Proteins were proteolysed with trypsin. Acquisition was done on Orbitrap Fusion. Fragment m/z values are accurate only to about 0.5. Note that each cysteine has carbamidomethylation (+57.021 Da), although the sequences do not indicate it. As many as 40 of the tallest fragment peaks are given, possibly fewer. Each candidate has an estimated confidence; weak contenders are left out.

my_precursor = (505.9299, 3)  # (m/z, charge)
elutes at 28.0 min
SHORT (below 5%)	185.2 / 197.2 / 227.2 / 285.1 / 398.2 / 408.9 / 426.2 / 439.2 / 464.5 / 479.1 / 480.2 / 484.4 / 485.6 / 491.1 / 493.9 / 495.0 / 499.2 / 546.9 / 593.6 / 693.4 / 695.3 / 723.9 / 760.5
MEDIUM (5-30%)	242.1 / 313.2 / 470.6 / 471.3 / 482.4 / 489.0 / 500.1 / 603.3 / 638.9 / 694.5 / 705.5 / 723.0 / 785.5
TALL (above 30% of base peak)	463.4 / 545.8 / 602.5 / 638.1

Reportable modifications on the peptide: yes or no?
None to report.

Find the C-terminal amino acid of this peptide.
Lysine, K.

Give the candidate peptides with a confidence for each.
AGLALNCHIANFSK (confidence 99%)

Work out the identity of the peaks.
y8++ 489.0; y9++ 545.8; y10++ 602.5; y11++ 638.1; y12++ 694.5; y12+++ 463.4; y13++ 723.0; y13+++ 482.4; b3 242.1; b4 313.2; b5 426.2; a5 398.2; parent-H2O+++ 500.1

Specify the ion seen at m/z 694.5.
The identity of the m/z 694.5 peak is y12++: the last 12 residues (LALNCHIANFSK), charge 2+.

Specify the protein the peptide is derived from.
Aspartyl/glutamyl-tRNA(Asn/Gln) amidotransferase subunit B (gatB, A0ABT5UP60), residues 62 to 75 (not unique: other genes encoding it, 1).

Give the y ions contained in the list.
y8, y9, y10, y11, y12 and y13.

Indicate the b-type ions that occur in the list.
b3, b4 and b5.